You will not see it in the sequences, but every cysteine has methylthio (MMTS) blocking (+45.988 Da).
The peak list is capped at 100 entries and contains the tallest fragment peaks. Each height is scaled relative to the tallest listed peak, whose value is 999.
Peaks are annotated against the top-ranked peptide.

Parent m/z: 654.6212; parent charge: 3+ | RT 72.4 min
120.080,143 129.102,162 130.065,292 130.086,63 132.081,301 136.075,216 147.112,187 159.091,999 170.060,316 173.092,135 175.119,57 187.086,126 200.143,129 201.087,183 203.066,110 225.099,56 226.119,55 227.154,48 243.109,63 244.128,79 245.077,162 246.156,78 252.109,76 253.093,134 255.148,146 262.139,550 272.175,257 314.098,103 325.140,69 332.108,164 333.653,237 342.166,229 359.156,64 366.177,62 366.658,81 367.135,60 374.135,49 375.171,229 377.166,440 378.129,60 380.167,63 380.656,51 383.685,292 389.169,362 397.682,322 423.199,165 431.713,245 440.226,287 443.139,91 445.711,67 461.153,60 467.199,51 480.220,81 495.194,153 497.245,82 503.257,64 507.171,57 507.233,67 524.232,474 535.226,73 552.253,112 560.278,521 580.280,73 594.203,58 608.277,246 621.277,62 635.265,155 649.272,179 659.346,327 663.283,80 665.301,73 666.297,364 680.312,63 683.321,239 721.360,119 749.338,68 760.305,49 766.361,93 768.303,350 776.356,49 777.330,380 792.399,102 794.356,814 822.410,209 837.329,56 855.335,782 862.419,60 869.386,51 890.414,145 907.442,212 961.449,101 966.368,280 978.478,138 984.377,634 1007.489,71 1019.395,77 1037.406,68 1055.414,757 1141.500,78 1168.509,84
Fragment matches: 159.091: immonium W | 794.356: b6 | 855.335: y7 | 1055.414: y9 | 984.377: y8 | 262.139: y2 | 524.232: y4 | 377.166: y3 | 777.330: b6-NH3 | 666.297: b5 | 389.169: b6-NH3^2 | 768.303: y6 | 397.682: b6^2 | 966.368: y8-H2O | 272.175: a2 | 333.653: b5^2 | 907.442: b7 | 147.112: y1 | 201.087: internal AE | 649.272: b5-NH3 | 332.108: internal ESD | 129.102: y1-H2O | 245.077: internal DE | 635.265: y5-H2O | 495.194: internal DHNQ | 890.414: b7-NH3 | 120.080: immonium F | 978.478: b8 | 173.092: internal AE-CO | 253.093: internal DH | 552.253: b4 | 203.066: internal SD | 314.098: internal ESD-H2O | 961.449: b8-NH3 | 766.361: a6 | 1168.509: y10 | 480.220: internal LDHN | 244.128: y2-H2O | 252.109: internal HN | 325.140: b5-NH3^2 | 1037.406: y9-H2O | 445.711: b7-NH3^2 | 359.156: y3-H2O | 380.167: internal HNQ | 130.086: y1-NH3 | 243.109: internal NQ | 366.177: internal LDH | 461.153: internal ESDE | 378.129: internal FDD | 367.135: internal DHN | 507.171: internal DEFD | 837.329: y7-H2O | 225.099: internal DH-CO
Shortlist:
* WLDHNQLAESDEFDDK	99%
Mass error: -1.1 ppm
Backbone bonds with an ion: 11 of 15
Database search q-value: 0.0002
Organism: Marchantia polymorpha
Observed mass: 1960.842 Da
Termini: one end was not made by the enzyme
Stretches of unproven order: W1-H4, D11-E12

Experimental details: The sample derives from Marchantia polymorpha. Digestion of the proteins employed trypsin. MS/MS on Orbitrap Exploris 480, fragmentation by HCD.